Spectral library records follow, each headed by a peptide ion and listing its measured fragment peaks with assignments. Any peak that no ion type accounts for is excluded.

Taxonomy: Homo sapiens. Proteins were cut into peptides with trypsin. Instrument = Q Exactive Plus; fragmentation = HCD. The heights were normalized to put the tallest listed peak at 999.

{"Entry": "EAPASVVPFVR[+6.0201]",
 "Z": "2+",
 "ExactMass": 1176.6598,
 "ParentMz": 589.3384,
 "peakList": [[141.102, 417, "AP-CO internal"], [169.098, 447, "AP internal"], [173.092, 225, "a2"], [181.139, 129, "y1"], [201.088, 102, "b2"], [238.119, 121, "PAS-H2O internal"], [256.129, 238, "PAS internal"], [280.130, 196, "b3-H2O"], [355.197, 188, "PASV internal"], [480.293, 129, "y9-H2O 2+"], [489.297, 326, "y9 2+"], [507.302, 123, "y4-NH3"], [524.329, 823, "y4"], [623.397, 581, "y5"], [722.465, 327, "y6"], [809.499, 999, "y7"], [880.537, 626, "y8"], [977.599, 258, "y9"]]}
P(correct): 0.99